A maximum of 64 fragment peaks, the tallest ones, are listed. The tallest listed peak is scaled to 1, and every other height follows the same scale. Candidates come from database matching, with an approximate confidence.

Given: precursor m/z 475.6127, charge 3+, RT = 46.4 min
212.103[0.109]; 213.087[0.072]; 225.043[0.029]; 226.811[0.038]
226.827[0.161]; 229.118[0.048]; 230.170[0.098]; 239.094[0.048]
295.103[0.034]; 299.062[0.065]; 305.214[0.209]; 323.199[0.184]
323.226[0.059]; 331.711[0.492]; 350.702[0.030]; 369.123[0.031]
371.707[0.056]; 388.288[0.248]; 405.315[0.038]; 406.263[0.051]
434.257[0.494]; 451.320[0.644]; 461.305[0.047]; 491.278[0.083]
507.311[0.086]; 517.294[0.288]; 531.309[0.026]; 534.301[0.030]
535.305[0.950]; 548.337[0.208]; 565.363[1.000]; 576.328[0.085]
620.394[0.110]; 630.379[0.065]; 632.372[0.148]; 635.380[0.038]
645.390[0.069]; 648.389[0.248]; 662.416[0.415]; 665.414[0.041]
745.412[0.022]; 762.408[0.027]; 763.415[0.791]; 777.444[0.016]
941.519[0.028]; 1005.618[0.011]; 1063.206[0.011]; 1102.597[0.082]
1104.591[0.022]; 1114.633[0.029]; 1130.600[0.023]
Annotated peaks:
212.103  int PN
213.087  int DP
229.118  int LD
305.214  intact tag
323.199  y3-NH3 2+
331.711  y3 2+
406.263  a1
434.257  b1
451.320  y1
507.311  a2
517.294  b2-H2O
535.305  b2
548.337  y2-NH3
565.363  y2
620.394  a3
630.379  b3-H2O
645.390  y3-NH3
648.389  b3
662.416  y3
745.412  b4-H2O
763.415  b4
777.444  y4
Assignment: (tmtpro)-ETLDPNK(tmtpro) 0.99
Chemical formula: C50[13C]14H107N11[15N]4O20
Intensity explained: 80%
Taxon: Bdellovibrio bacteriovorus

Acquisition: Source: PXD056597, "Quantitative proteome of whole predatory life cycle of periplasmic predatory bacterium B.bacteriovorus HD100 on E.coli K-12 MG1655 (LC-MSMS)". Sample source (organism): Bdellovibrio bacteriovorus HD100. Conditions of this sample: strain: HD100 and K-12 MG1655; material: cell pellet; genotype: wild type; medium: Ca/HEPES buffer. Proteolytic enzyme: trypsin. The instrument in this experiment was Orbitrap Fusion Lumos.